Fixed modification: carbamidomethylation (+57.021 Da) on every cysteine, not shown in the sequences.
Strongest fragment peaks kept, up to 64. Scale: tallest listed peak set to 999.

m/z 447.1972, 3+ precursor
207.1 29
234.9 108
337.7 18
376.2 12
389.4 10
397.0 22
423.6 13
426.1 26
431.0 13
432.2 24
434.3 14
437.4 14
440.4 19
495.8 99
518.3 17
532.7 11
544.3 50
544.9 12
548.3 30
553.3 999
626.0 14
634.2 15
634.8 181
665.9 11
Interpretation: AM(+31.99)DSNDLEKER
Probability: 0.90
Calculated monoisotopic mass: 1338.5722 Da; Error: -1.8 ppm; Explained intensity: 82%; Bonds covered: 4 of 10; Source protein: Large ribosomal subunit assembly factor BipA (bipA, A0A2T5IRC9); Species: Trichococcus patagoniensis; Observed mass: 1338.570 Da
Explained peaks:
207.1 29 a2
234.9 108 b2
337.7 18 ?
376.2 12 ?
389.4 10 ?
397.0 22 ?
423.6 13 ?
426.1 26 ?
431.0 13 ?
432.2 24 y3
434.3 14 ?
437.4 14 ?
440.4 19 ?
495.8 99 y8^2
518.3 17 ?
532.7 11 ?
544.3 50 ?
544.9 12 ?
548.3 30 ?
553.3 999 y9^2
626.0 14 ?
634.2 15 ?
634.8 181 y10^2
665.9 11 ?

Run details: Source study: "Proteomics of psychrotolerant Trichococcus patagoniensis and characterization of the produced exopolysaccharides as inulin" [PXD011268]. The sample was prepared from Trichococcus patagoniensis. The sample: strain: DSM 18806T; material: cells; treatment: growth at 30 °C; extract: French press lysate, in-gel tryptic digest; fraction: gel slice a. The digesting enzyme was trypsin. Instrument used: LTQ Orbitrap. Fragmentation used: CID. The fragment scans are low resolution (about ±0.5 m/z).